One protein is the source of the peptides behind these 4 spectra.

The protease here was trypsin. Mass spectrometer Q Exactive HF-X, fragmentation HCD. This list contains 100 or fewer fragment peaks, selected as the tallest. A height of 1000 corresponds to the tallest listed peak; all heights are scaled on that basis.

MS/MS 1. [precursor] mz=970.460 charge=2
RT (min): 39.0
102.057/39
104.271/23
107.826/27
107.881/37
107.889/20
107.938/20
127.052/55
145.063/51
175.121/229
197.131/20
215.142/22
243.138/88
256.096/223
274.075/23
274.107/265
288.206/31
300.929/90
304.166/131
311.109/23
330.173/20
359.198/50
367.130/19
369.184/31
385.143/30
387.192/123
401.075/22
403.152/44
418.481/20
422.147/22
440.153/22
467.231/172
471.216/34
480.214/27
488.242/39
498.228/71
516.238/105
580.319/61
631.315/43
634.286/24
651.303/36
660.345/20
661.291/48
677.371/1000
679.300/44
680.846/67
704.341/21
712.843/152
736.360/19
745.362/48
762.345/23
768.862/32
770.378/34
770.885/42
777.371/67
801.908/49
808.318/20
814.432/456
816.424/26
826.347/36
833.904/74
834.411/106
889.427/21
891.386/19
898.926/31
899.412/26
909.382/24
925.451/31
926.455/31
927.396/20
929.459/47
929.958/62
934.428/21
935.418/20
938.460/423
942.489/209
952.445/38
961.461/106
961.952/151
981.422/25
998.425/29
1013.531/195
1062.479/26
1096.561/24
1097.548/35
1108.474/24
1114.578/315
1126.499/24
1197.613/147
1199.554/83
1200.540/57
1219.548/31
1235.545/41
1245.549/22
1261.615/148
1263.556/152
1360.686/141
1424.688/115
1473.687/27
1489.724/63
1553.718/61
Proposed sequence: GSELEYM[+15.9949]TAQHPLYER
Est. probability: 99%
Labelled peaks:
imm(E)	102.057
b(2)-H2O	127.052
b(2)	145.063
y(1)	175.121
int EL-CO	215.142
int EL	243.138
b(3)-H2O	256.096
b(3)	274.107
y(2)	304.166
int YM[+15.9949]	311.109
int SEL	330.173
a(4)	359.198
b(4)-H2O	369.184
b(4)	387.192
int EYM[+15.9949]	440.153
y(3)	467.231
a(5)	488.242
b(5)-H2O	498.228
b(5)	516.238
y(4)	580.319
y(10)++	631.315
a(6)	651.303
y(5)-NH3	660.345
b(6)-H2O	661.291
y(5)	677.371
b(6)	679.300
y(11)-CH4SO++	680.846
y(11)++	712.843
y(12)-CH4SO++	745.362
b(7)-CH4SO	762.345
y(12)-NH3++	768.862
y(12)++	777.371
y(13)-CH4SO++	801.908
y(6)	814.432
b(7)	826.347
y(13)++	833.904
y(13)++ 13C	834.411
y(14)-H2O++	889.427
b(8)-H2O	909.382
b(8)	927.396
b(9)-CH4SO	934.428
prec-CH4SO++	938.460
y(7)	942.489
prec-H2O++	961.461
prec-NH3++	961.952
b(9)	998.425
y(8)	1013.531
y(9)-H2O	1096.561
y(9)-NH3	1097.548
b(10)-H2O	1108.474
y(9)	1114.578
b(10)	1126.499
y(10)-CH4SO	1197.613
b(11)-CH4SO	1199.554
a(11)	1235.545
b(11)-H2O	1245.549
y(10)	1261.615
b(11)	1263.556
y(11)-CH4SO	1360.686
y(11)	1424.688
b(13)	1473.687
y(12)-CH4SO	1489.724
y(12)	1553.718

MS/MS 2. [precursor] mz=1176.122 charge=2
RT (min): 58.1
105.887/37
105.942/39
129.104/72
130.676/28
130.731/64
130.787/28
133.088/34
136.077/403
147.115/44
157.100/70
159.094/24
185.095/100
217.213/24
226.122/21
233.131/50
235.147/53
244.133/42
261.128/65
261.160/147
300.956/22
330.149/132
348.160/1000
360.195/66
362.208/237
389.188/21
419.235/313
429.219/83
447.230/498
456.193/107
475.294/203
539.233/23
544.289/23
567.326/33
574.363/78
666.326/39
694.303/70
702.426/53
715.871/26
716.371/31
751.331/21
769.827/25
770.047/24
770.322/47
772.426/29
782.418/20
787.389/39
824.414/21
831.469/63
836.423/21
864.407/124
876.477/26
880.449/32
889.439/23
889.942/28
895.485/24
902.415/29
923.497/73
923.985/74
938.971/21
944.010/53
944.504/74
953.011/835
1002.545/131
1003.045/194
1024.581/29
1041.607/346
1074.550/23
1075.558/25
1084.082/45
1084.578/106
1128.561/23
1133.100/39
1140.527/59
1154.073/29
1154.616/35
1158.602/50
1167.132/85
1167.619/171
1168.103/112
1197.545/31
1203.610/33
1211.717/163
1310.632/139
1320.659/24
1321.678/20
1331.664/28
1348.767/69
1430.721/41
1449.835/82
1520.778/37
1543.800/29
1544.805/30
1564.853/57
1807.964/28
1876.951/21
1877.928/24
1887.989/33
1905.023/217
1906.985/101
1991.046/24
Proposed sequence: SPYVPGWDTHGLPIEQVLTNK
Est. probability: 99%
Labelled peaks:
y(1)-H2O	129.104
imm(Y)	136.077
y(1)	147.115
a(2)	157.100
imm(W)	159.094
b(2)	185.095
int PY-CO	233.131
y(2)-NH3	244.133
int PY	261.128
y(2)	261.160
b(3)-H2O	330.149
b(3)	348.160
int PYV	360.195
y(3)	362.208
a(4)	419.235
b(4)-H2O	429.219
b(4)	447.230
int PGWD	456.193
y(4)	475.294
b(5)	544.289
y(5)	574.363
int PGWDTH	694.303
y(6)	702.426
b(7)	787.389
y(7)	831.469
b(16)++	889.439
b(16)++ 13C	889.942
y(16)-H2O++	895.485
b(8)	902.415
b(17)++	938.971
y(17)-H2O++	944.010
y(17)-NH3++	944.504
y(17)++	953.011
y(18)++	1002.545
y(18)++ 13C	1003.045
y(9)-NH3	1024.581
y(9)	1041.607
y(19)-NH3++	1075.558
y(19)++	1084.082
y(19)++ 13C	1084.578
b(10)	1140.527
prec-NH3++	1167.619
b(11)	1197.545
y(11)	1211.717
b(12)	1310.632
y(12)	1348.767
y(13)	1449.835
b(14)	1520.778
y(14)	1564.853
y(16)	1807.964
b(17)	1876.951
y(17)-NH3	1887.989
y(17)	1905.023

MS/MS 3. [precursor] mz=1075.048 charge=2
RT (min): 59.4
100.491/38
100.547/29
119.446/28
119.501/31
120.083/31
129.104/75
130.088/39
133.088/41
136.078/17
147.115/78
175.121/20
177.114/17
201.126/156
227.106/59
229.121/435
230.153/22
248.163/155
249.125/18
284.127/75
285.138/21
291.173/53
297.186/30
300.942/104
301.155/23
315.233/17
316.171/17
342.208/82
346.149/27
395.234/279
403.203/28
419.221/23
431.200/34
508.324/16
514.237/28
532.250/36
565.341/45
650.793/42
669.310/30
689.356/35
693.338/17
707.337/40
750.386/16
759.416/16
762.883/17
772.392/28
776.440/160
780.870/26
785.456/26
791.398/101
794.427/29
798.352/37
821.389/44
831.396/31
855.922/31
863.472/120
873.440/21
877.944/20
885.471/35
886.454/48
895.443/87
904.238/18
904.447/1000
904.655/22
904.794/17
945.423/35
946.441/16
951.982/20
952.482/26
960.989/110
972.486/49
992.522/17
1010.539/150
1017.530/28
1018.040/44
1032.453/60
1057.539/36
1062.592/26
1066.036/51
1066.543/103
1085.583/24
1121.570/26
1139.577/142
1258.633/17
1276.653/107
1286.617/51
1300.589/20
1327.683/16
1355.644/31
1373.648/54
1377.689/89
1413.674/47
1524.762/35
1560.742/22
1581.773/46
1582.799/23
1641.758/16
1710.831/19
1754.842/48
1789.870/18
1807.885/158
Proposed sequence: DLLPEGFTHEFSPNGIFTK
Est. probability: 99%
Labelled peaks:
imm(F)	120.083
y(1)-H2O	129.104
y(1)-NH3	130.088
y(1)	147.115
a(2)	201.126
int PE	227.106
b(2)	229.121
y(2)-H2O	230.153
y(2)	248.163
int FT	249.125
int PEG	284.127
b(3)	342.208
y(3)	395.234
int PEGF	431.200
y(4)	508.324
int PEGFT	532.250
y(5)	565.341
int PEGFTH	669.310
y(12)++	689.356
y(7)-NH3	759.416
y(13)++	762.883
b(7)	772.392
y(7)	776.440
y(14)++	791.398
b(15)++	821.389
y(15)++	855.922
y(8)	863.472
b(8)	873.440
b(16)++	877.944
y(16)-H2O++	895.443
y(16)++	904.447
y(17)-H2O++	951.982
y(17)-NH3++	952.482
y(17)++	960.989
y(9)-H2O	992.522
y(9)	1010.539
y(18)++	1017.530
y(18)++ 13C	1018.040
prec-H2O++	1066.036
prec-NH3++	1066.543
y(10)-H2O	1121.570
y(10)	1139.577
y(11)-H2O	1258.633
y(11)	1276.653
b(11)	1286.617
b(12)-H2O	1355.644
b(12)	1373.648
y(12)	1377.689
y(13)	1524.762
y(14)	1581.773
b(15)	1641.758
y(15)	1710.831
b(16)	1754.842
y(16)-H2O	1789.870
y(16)	1807.885

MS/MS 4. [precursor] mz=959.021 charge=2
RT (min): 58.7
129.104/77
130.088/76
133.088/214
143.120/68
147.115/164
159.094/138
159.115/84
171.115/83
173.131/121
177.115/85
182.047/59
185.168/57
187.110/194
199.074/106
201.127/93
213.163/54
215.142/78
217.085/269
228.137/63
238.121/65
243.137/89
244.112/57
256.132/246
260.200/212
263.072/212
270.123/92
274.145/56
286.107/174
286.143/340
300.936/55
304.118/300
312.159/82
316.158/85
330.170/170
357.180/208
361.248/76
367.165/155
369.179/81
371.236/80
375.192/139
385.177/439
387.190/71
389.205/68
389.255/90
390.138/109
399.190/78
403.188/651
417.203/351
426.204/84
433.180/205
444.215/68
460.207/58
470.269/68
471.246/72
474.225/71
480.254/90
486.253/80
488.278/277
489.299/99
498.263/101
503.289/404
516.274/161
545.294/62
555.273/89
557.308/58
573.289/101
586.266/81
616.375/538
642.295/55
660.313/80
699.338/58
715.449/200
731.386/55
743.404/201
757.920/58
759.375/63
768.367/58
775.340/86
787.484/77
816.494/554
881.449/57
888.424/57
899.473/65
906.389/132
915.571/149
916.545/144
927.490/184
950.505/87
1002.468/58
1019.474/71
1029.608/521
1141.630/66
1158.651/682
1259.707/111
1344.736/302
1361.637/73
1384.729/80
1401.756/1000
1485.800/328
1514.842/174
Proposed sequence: VSSEIGWENVTVLNELK
Est. probability: 90%
Labelled peaks:
y(1)-H2O	129.104
y(1)-NH3	130.088
int IG-CO	143.120
y(1)	147.115
imm(W)	159.094
a(2)	159.115
int IG	171.115
int VL-CO	185.168
b(2)	187.110
int SE-H2O	199.074
int VL	213.163
int EI-CO	215.142
int SE	217.085
int LN	228.137
int EI	243.137
int GW	244.112
b(3)-H2O	256.132
y(2)	260.200
b(3)	274.145
int SSE-H2O	286.107
int SSE	304.118
int SEI-H2O	312.159
int SEI	330.170
int LNE	357.180
y(3)-H2O	371.236
a(4)	375.192
b(4)-H2O	385.177
b(4)	403.188
int SSEI	417.203
int LNEL	470.269
a(5)	488.278
b(5)-H2O	498.263
y(4)	503.289
b(5)	516.274
y(5)	616.375
y(6)	715.449
a(7)	731.386
y(13)++	757.920
b(7)	759.375
y(7)	816.494
b(8)	888.424
y(8)	915.571
prec-NH3++	950.505
b(9)	1002.468
y(9)	1029.608
y(10)-NH3	1141.630
y(10)	1158.651
y(11)	1344.736
y(12)-NH3	1384.729
y(12)	1401.756
y(13)	1514.842
Probable second peptide in the scan: TVDAGINDLIMDYNLHN (2+), giving b(2) 201.127, y(2) 270.123, b(4) 387.190, b(5) 444.215, y(7) 906.389, y(8) 1019.474, y(11) 1361.637

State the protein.
Isoleucine--tRNA ligase (ileS, A0AAW9KAK8, Carnobacterium maltaromaticum).

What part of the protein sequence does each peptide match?
SPYVPGWDTHGLPIEQVLTNK (88-108), VSSEIGWENVTVLNELK (271-287), GSELEYMTAQHPLYER (288-303), DLLPEGFTHEFSPNGIFTK (500-518).

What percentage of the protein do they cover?
Covered residues: 73/927 (8%).